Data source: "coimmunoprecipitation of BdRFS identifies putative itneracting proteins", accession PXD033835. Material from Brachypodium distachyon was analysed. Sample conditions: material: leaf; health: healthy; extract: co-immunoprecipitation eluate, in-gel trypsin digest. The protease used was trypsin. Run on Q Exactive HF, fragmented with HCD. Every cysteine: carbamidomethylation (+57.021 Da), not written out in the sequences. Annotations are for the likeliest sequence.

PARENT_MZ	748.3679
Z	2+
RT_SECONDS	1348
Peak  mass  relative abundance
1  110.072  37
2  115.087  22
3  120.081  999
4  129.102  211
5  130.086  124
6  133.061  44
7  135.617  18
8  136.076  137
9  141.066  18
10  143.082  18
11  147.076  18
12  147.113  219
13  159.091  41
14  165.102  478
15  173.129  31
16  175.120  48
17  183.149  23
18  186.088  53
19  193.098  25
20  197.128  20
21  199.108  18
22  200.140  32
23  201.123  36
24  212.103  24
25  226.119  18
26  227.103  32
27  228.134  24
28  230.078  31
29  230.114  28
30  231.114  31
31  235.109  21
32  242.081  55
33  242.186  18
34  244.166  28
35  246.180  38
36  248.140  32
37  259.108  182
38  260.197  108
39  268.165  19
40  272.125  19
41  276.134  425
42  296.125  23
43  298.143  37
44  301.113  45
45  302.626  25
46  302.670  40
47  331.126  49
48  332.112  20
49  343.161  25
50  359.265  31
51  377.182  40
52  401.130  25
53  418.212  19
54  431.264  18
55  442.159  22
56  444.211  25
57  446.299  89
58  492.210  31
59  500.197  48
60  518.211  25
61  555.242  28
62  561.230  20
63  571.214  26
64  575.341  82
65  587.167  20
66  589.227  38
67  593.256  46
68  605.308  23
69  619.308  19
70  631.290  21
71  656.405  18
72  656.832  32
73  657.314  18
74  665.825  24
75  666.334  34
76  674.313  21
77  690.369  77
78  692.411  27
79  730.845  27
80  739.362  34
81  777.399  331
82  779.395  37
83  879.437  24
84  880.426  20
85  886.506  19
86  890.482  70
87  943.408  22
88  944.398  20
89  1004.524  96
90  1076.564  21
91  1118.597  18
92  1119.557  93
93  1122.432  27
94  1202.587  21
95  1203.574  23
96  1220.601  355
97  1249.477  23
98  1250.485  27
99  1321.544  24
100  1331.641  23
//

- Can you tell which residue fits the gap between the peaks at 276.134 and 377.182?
  Observed difference: 101.048. Matching residue: threonine (T). Residue mass: 101.048.

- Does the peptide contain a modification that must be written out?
  None to report.

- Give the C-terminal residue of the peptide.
  K, that is, lysine.

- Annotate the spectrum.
  147.11,y1
260.20,y2
359.27,y3
446.30,y4
575.34,y5
690.37,y6
777.40,y7
890.48,y8
1004.52,y9
1119.56,y10
1220.60,y11
276.13,b2
377.18,b3
492.21,b4
129.10,y1-H2O
130.09,y1-NH3
242.19,y2-H2O
1202.59,y11-H2O
1203.57,y11-NH3
1331.64,y12-NH3
665.83,y12-H2O^2
259.11,b2-NH3
589.23,b5-NH3
248.14,a2
739.36,parent-H2O^2
173.13,int(IS-CO)
200.14,int(NI-CO)
201.12,int(IS)
212.10,int(QT-H2O)
228.13,int(NI)
230.08,int(DN)
230.11,int(QT)
331.13,int(TDN)
332.11,int(SDE)
343.16,int(DNI)
444.21,int(TDNI)
120.08,immonium F

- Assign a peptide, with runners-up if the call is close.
  FQTDNISDESVIK
Estimated confidence: very high